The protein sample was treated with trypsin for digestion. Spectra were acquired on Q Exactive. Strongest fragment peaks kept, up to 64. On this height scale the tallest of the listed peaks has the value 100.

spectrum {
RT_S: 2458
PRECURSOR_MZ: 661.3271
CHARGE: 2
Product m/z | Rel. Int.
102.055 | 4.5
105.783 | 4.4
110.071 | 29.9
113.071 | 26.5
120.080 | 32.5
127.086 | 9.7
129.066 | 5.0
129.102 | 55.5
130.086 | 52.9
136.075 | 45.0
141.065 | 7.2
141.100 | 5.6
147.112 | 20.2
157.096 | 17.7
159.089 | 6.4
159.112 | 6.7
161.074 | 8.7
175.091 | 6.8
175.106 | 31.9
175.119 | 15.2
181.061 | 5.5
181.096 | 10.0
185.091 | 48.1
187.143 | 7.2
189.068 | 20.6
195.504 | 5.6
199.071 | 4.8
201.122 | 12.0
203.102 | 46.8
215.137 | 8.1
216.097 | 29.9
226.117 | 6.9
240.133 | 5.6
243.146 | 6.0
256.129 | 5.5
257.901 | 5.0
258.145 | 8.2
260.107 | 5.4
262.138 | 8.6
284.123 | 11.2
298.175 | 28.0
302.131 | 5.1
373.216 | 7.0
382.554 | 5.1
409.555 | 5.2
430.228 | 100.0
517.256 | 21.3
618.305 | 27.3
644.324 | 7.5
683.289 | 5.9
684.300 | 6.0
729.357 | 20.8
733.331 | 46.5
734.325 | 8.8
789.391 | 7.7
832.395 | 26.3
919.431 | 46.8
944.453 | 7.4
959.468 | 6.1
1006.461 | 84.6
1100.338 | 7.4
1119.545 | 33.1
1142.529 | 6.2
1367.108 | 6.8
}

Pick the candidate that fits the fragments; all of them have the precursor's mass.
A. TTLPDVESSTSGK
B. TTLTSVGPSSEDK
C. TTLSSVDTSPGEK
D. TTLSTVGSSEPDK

C - TTLSSVDTSPGEK.

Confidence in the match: confident
Fragment annotation:
y1	147.112
y4	430.228
y5	517.256
y6	618.305
y7	733.331
y8	832.395
y9	919.431
y10	1006.461
y11	1119.545
b2	203.102
y1-H2O	129.102
y1-NH3	130.086
y2-H2O	258.145
b2-H2O	185.091
b3-H2O	298.175
a2	175.106
internal-TL-CO	187.143
internal-LS	201.122
internal-TL	215.137
internal-PGE	284.123
internal-SVD	302.131
imm(E)	102.055